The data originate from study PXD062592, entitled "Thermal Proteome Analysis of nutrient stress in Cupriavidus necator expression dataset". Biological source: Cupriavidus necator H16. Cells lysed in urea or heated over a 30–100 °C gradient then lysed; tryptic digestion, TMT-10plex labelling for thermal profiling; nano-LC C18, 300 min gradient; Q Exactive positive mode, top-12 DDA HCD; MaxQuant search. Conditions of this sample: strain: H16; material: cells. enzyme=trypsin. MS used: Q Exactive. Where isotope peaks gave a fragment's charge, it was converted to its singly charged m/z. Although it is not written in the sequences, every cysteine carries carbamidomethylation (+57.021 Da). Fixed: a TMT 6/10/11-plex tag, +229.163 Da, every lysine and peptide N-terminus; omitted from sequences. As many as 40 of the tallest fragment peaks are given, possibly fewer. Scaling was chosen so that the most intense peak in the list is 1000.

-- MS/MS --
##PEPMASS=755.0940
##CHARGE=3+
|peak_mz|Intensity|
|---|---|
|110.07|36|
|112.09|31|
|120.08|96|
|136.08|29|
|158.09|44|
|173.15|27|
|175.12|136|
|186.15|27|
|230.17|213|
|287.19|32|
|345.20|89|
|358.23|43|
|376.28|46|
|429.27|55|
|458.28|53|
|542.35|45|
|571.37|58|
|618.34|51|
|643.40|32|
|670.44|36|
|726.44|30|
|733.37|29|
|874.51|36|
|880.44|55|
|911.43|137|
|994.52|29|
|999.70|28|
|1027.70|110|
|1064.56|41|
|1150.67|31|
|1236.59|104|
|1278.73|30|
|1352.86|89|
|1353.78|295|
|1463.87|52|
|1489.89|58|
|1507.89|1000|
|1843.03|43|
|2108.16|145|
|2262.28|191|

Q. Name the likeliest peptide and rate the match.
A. DIIVKPLDGMGGMGVFR 0.99

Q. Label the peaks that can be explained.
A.
- immonium R-NH3, 112.09
- immonium F, 120.08
- y1-NH3, 158.09
- y1, 175.12
- cleaved tag, 230.17
- b1, 345.20
- b2, 458.28
- b3, 571.37
- b4, 670.44
- y9, 911.43
- a5, 999.70
- b5, 1027.70
- y12, 1236.59
- b8, 1352.86
- b14, 1843.03

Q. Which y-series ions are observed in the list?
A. y1, y9 and y12.

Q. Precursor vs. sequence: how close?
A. Calculated m/z: 755.0951; error: -1.4 ppm.

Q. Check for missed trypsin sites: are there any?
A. None.

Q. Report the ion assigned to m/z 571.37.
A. Identity of m/z 571.37: b3 - the first 3 residues (DII), charge 1+.